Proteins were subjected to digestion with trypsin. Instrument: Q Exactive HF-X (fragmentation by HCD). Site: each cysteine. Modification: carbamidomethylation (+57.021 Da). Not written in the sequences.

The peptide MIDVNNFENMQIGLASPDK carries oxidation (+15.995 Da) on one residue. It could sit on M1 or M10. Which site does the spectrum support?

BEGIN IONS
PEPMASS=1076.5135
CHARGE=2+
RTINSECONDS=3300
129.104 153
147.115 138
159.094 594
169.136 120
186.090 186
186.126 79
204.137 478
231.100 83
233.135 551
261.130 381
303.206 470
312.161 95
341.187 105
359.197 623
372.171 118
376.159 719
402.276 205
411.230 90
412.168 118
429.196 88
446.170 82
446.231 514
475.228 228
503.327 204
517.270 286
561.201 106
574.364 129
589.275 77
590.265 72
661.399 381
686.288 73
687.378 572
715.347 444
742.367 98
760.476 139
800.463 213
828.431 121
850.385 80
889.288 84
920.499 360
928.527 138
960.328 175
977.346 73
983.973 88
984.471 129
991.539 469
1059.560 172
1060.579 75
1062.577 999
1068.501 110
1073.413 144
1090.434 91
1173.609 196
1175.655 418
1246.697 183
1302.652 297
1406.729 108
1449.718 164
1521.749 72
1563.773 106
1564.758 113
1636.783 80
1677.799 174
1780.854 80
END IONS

Agreement with b2 at 261.130, b3 at 376.159 and y12 at 1302.652 is found for M1 but not for M10. M1 is the modified position, so the peptide reads M(ox)IDVNNFENMQIGLASPDK.

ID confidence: 0.90
Interpreted peaks:
y1-18	129.104
y1	147.115
a2	233.135
b2	261.130
b3-64	312.161
y3-18	341.187
y3	359.197
b3	376.159
b4-64	411.230
y4	446.231
b4	475.228
y5	517.270
b5	589.275
b6-17	686.288
y7	687.378
y8	800.463
b7	850.385
y9	928.527
y10	1059.560
y11	1173.609
y12	1302.652
y13	1449.718
y14	1563.773
y15	1677.799